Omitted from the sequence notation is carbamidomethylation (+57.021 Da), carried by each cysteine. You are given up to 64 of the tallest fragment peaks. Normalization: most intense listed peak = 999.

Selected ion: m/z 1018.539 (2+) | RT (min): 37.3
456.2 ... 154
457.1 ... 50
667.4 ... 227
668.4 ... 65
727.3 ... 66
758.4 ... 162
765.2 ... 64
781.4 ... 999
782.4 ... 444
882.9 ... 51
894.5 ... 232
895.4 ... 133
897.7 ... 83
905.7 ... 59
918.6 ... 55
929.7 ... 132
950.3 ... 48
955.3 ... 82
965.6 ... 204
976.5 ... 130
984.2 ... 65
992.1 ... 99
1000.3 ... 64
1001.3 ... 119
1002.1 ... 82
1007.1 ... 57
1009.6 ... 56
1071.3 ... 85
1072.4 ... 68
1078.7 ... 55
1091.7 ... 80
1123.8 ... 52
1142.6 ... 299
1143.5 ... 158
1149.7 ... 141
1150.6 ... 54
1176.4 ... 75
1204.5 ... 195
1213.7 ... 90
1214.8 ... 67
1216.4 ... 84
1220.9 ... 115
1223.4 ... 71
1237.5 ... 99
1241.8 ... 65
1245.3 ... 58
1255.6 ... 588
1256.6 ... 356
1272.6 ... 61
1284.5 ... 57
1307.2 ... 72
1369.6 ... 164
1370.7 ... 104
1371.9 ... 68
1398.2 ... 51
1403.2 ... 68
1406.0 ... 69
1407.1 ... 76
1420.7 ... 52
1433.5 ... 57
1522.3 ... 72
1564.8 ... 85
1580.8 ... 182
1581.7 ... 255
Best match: TTDELVDLALAINPNPPSR
Confidence: 90%
PTMs: none
Matched intensity: 53%
Peaks accounted for: 781.4 y7, 1255.6 b12, 782.4 y7 isotope, 1256.6 b12 isotope, 1142.6 b11, 894.5 y8, 667.4 y6, 965.6 y9, 1580.8 b15, 1143.5 b11 isotope, 456.2 y4, 1149.7 y11, 895.4 y8 isotope, 668.4 y6 isotope, 1009.6 precursor-H2O 2+, 1078.7 y10, 1150.6 y11 isotope, 457.1 y4 isotope

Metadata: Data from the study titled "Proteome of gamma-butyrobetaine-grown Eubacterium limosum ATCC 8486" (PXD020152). Taxonomy: Eubacterium limosum. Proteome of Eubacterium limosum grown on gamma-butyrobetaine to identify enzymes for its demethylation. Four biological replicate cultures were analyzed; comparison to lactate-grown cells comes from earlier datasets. Sample conditions: strain: ATCC 8486; genome: CP019962.1; material: cells; treatment: gamma-butyrobetaine as growth substrate; dose: 50 mM; medium: defined anaerobic low salt medium. Enzymatic digestion was performed using trypsin. The mass spectrometer used for acquisition was Orbitrap Fusion. Expect fragment mass errors of up to 0.5 m/z.